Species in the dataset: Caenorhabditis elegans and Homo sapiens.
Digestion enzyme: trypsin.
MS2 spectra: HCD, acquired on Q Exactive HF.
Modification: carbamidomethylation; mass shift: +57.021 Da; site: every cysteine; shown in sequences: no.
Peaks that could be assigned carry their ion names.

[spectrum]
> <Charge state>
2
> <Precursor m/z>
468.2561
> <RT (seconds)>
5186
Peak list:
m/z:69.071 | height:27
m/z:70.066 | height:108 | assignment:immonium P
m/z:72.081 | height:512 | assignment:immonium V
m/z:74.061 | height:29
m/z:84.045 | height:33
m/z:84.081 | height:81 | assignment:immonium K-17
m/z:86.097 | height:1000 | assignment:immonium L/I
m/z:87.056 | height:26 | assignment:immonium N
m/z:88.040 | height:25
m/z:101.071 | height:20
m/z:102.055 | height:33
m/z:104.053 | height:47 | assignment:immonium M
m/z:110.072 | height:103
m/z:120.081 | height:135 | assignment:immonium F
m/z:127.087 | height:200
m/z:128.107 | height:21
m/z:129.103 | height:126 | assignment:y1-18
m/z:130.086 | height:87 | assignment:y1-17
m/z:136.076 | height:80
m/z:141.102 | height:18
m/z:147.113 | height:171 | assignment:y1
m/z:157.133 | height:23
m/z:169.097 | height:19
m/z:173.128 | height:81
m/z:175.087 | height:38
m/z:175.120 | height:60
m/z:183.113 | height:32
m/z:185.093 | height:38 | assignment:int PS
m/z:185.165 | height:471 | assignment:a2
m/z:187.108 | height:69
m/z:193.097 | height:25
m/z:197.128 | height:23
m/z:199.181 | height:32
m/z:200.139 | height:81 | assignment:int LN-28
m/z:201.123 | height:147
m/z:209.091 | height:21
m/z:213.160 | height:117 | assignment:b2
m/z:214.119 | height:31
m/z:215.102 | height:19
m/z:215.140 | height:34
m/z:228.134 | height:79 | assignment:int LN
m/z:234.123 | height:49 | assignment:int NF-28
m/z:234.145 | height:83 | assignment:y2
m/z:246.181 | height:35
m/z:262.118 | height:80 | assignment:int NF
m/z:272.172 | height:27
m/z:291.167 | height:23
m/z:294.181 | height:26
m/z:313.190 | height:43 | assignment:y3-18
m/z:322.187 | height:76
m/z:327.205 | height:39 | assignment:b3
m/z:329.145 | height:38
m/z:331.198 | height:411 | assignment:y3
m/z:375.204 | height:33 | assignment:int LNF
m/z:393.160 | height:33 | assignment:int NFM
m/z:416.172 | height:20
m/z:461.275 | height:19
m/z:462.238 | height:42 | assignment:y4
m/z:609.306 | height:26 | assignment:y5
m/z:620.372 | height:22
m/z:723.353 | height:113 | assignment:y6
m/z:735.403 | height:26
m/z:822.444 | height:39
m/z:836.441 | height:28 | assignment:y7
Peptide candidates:
* VLNFMPSK (very high)
Modified residues: none | Chemical formula: C43H70N10O11S | Calculated monoisotopic mass: 934.4946 Da | Precursor mass error: +3.2 ppm | Matched intensity: 72% | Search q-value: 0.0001 | Protein: Ribosome biogenesis protein BOP1 homolog (Y48B6A.1, Q9U2A9) | Organism: Caenorhabditis elegans | Observed mass: 934.498 Da | Stretches of unproven order: none